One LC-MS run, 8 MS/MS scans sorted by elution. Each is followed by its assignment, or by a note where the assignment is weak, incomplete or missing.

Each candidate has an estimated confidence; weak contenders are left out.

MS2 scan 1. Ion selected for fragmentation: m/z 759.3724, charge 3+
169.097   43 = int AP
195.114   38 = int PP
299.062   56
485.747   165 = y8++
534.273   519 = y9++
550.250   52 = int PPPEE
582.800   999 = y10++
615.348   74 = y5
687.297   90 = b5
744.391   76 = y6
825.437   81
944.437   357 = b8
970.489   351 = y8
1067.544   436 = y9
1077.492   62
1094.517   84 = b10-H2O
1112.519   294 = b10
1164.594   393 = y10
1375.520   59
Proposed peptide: [Carbamidomethyl]-KEENEVSAPAPPPEEPNKEK (35%)

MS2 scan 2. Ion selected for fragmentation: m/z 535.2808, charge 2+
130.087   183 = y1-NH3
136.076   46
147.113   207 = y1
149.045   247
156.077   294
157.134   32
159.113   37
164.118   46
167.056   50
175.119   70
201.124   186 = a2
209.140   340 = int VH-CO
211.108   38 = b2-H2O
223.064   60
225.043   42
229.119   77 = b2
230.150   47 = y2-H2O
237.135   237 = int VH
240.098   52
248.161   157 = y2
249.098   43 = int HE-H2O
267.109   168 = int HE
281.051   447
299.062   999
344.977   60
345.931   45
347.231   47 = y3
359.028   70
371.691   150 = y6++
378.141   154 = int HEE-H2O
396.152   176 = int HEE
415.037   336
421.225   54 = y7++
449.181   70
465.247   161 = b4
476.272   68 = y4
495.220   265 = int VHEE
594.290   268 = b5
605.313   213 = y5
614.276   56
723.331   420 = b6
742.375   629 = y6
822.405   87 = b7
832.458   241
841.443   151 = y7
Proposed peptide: [Formyl]-SIVHEEVTK (85%)
Mods: formylation on the N-terminus
Chemical formula: C46H76N12O17
Share of listed intensity explained: 58%
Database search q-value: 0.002
Species: Mus musculus
Residues whose order the peaks leave open: S1-I2

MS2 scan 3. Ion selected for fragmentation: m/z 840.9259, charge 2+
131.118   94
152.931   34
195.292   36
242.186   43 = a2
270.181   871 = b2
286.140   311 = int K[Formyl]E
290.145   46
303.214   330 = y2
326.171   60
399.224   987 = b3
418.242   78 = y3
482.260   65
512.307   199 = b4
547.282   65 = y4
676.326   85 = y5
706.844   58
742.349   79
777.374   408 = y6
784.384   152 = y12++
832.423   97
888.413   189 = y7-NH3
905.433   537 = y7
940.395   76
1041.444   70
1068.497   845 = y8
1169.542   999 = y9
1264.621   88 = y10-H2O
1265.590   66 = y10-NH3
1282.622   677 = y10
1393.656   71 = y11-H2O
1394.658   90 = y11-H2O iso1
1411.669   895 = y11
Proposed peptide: IK[Formyl]ELTYQTEEDRK (90%)
Mods: formylation on K2
Chemical formula: C72H117N19O27
Share of listed intensity explained: 92%
Species: Mus musculus
Residues whose order the peaks leave open: R12-K13

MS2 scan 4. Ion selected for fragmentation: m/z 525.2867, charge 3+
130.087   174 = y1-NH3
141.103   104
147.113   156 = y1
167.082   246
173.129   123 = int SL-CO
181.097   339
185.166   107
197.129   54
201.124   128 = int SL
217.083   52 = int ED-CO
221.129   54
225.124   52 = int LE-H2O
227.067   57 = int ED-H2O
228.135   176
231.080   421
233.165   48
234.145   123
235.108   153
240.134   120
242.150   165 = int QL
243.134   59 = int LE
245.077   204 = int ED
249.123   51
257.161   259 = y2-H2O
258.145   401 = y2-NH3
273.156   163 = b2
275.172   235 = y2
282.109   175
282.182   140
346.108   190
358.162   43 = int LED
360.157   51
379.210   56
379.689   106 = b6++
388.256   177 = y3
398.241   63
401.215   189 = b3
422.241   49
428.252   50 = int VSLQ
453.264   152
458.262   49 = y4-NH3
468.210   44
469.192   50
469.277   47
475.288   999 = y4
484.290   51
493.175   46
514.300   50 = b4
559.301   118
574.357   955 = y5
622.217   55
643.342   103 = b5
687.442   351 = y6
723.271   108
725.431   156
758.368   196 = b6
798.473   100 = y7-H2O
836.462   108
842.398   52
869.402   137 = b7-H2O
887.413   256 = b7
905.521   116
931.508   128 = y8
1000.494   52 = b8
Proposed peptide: [Carbamidomethyl]-SKQLEDELVSLQK (65%) / SK[Carbamidomethyl]QLEDELVSLQK (5%)

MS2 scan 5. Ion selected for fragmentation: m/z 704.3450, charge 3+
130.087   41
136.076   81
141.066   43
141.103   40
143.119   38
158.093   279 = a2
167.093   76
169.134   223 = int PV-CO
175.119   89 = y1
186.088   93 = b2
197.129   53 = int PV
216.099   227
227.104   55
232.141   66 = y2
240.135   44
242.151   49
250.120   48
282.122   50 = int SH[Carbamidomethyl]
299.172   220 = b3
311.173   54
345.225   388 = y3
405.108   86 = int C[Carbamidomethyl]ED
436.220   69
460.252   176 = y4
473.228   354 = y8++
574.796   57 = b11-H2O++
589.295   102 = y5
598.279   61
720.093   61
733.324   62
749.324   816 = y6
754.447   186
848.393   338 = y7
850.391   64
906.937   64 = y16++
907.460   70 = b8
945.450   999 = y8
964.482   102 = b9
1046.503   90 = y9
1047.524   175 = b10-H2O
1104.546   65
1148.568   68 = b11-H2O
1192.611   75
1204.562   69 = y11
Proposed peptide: NALVSH[Carbamidomethyl]LDGTTPVC[Carbamidomethyl]EDIGR (60%) / NALVSHLD[Carbamidomethyl]GTTPVC[Carbamidomethyl]EDIGR (10%)

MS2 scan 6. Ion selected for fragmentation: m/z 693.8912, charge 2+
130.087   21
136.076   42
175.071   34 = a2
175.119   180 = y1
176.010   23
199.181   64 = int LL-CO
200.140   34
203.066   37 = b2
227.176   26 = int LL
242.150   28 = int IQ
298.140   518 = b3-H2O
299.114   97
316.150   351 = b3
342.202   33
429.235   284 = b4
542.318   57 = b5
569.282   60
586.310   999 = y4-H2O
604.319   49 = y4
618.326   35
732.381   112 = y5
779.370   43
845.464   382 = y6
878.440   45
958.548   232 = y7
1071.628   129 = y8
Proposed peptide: DSLLIIQW[Oxidation]NIR (70%)

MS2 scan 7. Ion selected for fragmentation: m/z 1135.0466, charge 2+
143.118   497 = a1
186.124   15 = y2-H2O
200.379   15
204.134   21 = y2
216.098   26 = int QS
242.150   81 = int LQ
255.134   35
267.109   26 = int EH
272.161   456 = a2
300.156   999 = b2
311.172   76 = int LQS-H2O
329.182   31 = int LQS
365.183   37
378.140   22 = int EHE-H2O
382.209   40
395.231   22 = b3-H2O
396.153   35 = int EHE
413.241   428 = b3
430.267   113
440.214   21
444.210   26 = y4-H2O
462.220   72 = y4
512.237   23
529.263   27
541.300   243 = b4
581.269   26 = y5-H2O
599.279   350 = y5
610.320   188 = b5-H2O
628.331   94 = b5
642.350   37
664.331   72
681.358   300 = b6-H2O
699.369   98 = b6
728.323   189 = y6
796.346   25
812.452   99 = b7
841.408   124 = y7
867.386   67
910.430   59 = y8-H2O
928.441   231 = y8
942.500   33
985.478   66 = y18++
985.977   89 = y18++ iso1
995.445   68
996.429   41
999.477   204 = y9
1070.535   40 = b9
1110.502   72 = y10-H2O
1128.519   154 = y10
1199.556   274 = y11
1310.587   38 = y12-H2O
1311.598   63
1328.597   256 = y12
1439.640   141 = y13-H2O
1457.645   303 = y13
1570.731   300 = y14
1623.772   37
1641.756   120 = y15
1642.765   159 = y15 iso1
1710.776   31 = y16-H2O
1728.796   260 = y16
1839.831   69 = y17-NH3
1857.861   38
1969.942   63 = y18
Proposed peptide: [Carbamidomethyl]-LELQSALEEAEASLEHEEGK (70%)

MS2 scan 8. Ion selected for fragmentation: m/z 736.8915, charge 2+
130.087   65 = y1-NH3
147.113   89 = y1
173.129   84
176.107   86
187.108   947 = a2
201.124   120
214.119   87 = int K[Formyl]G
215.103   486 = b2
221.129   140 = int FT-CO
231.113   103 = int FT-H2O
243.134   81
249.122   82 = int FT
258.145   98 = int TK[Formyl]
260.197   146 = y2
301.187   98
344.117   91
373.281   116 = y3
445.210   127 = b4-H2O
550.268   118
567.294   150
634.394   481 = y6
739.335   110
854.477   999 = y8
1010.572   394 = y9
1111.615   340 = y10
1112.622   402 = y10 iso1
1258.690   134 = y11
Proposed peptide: DVFTK[Formyl]GYGFGLIK (90%)
Mods: formylation on K5
Chemical formula: C71H105N15O19
Share of listed intensity explained: 85%
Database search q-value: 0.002
Species: Mus musculus
Residues whose order the peaks leave open: D1-V2, G6-Y7, G8-G10

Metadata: The sample was prepared from Mus musculus. Laser microdissection of type I and II soleus fiber sarcoplasm; formic acid lysis, reduction/alkylation, tryptic digestion; ~200 ng peptides on UltiMate 3000 nano LC coupled to Q Exactive, label-free DDA; Mascot search, spectral counting. Recorded for this sample: material: soleus muscle fiber sarcoplasm, laser-microdissected; extract: tryptic digest. Proteolytic enzyme: trypsin. Data were collected on Q Exactive.